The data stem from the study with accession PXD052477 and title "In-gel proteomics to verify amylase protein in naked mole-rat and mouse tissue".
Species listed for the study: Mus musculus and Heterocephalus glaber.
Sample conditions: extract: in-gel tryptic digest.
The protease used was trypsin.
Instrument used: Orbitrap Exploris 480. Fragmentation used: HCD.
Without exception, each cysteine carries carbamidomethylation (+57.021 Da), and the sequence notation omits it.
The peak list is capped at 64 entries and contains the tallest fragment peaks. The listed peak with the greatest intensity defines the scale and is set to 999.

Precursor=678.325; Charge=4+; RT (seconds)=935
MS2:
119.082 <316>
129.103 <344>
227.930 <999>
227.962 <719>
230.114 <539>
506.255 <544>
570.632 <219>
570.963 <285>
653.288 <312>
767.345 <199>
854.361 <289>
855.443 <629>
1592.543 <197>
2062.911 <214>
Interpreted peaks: 855.443 (b(14)^2), 506.255 (y(5)), 230.114 (b(2)), 129.103 (y(1)-H2O), 653.288 (y(6)), 854.361 (y(8)), 570.963 (b(14)^3 13C), 570.632 (b(14)^3), 767.345 (y(7))
Possible identities:
  TQQLDKKPDREEIQM(+15.99)SNM(+15.99)GSNTK, 90%
Calculated monoisotopic mass: 2709.2698 Da; Matched intensity: 58%; Bond coverage: 6 of 22; Precursor neutral mass: 2709.271 Da